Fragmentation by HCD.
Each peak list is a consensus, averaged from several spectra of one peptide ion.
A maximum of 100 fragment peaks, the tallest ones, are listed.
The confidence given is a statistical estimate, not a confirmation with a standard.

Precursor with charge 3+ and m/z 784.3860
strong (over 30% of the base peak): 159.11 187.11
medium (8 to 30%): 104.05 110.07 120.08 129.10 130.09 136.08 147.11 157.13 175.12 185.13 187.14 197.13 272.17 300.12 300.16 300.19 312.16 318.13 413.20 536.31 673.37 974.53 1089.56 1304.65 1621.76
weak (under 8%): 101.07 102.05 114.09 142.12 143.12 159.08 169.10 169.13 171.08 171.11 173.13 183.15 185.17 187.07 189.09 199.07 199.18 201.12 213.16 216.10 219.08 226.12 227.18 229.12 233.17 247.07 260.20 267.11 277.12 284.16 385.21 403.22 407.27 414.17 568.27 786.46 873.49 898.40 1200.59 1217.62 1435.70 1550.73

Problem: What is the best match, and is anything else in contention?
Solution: SVLTDTIADMSQDTSIHEFIK
Probability: 0.99

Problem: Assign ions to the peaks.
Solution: {"159.11": "a2", "187.11": "b2", "673.37": "y5", "120.08": "imm(F)", "147.11": "y1", "110.07": "imm(H)", "129.10": "y1-H2O", "318.13": "internal TDT", "300.12": "internal TDT-H2O", "1304.65": "y11", "130.09": "y1-NH3", "104.05": "imm(M)", "1089.56": "y9", "300.16": "internal IAD", "185.13": "internal IA", "974.53": "y8", "1621.76": "y14", "157.13": "internal IA-CO", "300.19": "b3", "536.31": "y4", "407.27": "y3", "873.49": "y7", "1550.73": "y13", "260.20": "y2", "267.11": "internal HE", "189.09": "internal TS", "201.12": "internal SI", "101.07": "imm(Q)", "414.17": "internal HEF", "1435.70": "y12", "169.10": "b2-H2O", "219.08": "internal MS", "1217.62": "y10", "171.08": "internal TS-H2O", "102.05": "imm(E)", "216.10": "internal SQ", "1200.59": "y10-NH3", "786.46": "y6", "187.07": "internal AD", "277.12": "internal EF", "173.13": "internal SI-CO", "159.08": "internal AD-CO", "185.17": "internal VL-CO", "213.16": "internal VL", "247.07": "internal DM"}

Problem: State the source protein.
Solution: Uncharacterized lipoprotein YajG (yajG, P0ADA5), residues 168 to 188.